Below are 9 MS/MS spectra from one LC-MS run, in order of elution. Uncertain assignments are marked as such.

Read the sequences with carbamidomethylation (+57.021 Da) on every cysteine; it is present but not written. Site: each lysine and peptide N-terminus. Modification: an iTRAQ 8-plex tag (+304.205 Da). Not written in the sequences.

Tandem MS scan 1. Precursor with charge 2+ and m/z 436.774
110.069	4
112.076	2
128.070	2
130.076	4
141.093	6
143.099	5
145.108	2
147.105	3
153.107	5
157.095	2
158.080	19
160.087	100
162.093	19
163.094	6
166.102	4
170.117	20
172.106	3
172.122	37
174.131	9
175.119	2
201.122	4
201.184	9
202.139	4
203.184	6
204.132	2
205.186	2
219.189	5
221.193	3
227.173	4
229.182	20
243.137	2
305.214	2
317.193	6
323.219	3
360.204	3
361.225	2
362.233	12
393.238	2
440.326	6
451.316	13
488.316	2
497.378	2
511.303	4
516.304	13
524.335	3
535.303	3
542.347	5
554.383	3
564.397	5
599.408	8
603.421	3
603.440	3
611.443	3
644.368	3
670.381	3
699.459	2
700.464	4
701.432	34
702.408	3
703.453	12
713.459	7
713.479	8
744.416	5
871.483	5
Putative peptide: unassigned

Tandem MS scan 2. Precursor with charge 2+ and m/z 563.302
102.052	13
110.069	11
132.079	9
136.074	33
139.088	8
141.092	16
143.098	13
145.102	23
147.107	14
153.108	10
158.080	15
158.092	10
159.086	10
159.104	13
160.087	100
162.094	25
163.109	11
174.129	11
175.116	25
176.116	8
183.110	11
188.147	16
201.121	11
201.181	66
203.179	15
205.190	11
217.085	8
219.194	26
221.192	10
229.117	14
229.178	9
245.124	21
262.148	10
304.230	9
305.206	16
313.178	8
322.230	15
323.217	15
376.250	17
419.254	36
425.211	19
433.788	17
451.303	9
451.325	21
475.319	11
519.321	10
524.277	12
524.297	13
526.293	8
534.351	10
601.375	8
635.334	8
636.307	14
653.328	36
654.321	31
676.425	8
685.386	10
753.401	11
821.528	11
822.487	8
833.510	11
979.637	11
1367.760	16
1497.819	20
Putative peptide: none found

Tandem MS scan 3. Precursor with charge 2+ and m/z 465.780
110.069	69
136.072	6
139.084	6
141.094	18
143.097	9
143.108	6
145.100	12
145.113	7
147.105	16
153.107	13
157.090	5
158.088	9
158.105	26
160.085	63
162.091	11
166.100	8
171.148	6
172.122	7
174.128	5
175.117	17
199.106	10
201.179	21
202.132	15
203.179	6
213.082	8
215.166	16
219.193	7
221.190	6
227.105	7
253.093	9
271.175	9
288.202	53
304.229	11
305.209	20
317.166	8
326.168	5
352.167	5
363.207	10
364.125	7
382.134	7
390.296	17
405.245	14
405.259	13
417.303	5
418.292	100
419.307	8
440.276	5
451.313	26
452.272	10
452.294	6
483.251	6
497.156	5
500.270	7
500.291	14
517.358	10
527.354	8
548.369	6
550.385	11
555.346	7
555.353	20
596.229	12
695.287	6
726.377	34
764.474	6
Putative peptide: none found

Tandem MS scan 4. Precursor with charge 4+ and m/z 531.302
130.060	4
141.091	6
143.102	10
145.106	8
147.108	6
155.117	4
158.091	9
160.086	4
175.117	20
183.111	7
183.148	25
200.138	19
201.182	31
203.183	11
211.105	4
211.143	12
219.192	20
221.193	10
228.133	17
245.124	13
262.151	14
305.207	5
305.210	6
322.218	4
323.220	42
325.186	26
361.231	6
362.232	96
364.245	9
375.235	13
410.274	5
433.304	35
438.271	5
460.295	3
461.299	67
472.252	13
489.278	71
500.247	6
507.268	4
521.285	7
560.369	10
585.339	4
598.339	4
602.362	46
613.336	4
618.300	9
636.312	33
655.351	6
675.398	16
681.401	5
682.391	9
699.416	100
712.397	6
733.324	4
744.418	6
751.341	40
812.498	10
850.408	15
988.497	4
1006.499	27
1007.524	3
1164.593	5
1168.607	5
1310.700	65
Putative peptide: unidentified

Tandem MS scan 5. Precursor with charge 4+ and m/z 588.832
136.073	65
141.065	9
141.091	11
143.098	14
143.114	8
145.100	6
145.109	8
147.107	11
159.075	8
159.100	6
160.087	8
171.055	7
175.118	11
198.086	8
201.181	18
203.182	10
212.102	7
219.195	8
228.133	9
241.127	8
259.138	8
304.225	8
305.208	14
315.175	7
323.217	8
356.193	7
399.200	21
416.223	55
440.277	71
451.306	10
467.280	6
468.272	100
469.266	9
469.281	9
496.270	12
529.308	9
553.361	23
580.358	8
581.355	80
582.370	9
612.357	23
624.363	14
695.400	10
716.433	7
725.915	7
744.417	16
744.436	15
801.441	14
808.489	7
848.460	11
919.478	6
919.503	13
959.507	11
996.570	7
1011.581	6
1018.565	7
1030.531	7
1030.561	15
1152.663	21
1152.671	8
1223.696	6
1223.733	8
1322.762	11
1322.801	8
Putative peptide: not identified

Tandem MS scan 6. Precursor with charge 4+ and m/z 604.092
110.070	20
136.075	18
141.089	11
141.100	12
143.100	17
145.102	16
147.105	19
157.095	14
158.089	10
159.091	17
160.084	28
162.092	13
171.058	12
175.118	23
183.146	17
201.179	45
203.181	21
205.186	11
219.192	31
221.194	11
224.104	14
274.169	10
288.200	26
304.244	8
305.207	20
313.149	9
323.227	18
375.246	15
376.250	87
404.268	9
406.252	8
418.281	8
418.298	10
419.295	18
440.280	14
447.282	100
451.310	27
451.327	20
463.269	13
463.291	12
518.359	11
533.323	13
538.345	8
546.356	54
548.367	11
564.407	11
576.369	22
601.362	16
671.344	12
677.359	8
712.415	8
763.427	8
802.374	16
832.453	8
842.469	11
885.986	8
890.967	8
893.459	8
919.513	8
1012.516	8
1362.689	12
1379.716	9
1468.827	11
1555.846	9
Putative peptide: unidentified

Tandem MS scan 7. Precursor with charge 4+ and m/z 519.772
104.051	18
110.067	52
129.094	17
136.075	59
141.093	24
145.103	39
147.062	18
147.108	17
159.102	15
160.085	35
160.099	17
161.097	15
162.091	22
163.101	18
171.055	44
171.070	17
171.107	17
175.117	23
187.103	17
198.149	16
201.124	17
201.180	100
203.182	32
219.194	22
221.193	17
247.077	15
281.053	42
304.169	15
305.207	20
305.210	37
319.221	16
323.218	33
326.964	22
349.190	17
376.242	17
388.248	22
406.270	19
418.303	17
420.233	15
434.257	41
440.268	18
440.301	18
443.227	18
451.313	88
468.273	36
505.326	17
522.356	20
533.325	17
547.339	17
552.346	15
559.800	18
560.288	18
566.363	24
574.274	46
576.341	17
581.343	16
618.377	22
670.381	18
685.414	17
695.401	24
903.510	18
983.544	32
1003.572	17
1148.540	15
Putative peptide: unassigned

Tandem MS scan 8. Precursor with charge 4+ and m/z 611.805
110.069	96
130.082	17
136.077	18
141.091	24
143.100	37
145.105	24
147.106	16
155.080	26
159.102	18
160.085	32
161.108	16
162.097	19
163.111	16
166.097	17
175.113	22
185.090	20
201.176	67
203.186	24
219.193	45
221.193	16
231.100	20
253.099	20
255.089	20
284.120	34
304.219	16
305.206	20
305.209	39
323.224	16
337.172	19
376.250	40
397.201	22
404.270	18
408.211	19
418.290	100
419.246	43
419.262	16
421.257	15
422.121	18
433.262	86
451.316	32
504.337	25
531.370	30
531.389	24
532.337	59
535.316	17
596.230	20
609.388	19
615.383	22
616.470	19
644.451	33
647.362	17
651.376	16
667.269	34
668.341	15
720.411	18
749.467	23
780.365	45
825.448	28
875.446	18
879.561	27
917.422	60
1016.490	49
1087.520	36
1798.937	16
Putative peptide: none found

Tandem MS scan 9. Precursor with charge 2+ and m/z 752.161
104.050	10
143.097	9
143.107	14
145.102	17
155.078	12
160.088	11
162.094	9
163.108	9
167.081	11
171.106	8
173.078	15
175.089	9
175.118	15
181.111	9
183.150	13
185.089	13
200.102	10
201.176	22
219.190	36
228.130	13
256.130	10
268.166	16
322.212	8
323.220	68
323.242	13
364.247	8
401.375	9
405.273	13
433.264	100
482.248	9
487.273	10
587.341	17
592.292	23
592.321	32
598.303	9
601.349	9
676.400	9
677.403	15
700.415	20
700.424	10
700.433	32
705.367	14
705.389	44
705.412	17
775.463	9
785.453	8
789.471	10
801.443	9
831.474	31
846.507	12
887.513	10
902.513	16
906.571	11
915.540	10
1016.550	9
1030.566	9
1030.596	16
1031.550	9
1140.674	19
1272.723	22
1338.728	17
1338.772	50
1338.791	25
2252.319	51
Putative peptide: unassigned

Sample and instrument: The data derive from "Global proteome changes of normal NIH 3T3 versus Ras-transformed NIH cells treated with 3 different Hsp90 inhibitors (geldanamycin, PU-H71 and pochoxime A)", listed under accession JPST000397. Source organism: Mus musculus. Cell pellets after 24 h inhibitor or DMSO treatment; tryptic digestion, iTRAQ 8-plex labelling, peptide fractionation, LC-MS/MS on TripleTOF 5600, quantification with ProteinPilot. Digestion protease: trypsin. For these measurements the instrument was TripleTOF 5600.